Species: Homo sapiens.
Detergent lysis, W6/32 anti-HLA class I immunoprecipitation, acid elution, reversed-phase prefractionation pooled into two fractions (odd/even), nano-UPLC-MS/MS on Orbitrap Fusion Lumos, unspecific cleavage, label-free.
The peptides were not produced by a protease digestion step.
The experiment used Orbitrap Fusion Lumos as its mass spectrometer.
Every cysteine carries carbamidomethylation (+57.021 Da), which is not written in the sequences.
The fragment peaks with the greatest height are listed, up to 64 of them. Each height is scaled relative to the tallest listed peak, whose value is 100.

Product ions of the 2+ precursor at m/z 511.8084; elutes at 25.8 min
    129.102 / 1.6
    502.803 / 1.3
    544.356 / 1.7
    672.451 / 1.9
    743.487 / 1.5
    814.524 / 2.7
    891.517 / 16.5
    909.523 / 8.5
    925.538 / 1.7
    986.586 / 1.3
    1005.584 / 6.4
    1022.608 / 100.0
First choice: (pyro)-QPAAKRQKL
Probability: 99%
Lower-ranked matches: none
Modified residues: cyclisation to pyroglutamate on the N-terminus; Mass error: -1.0 ppm; Intensity explained: 87%; Residues the ladder does not order: Q1-P2, R6-K8
Fragment ions:
502.803,parent-H2O^2+
544.356,y4
672.451,y5
743.487,y6
814.524,y7
891.517,b8
1022.608,parent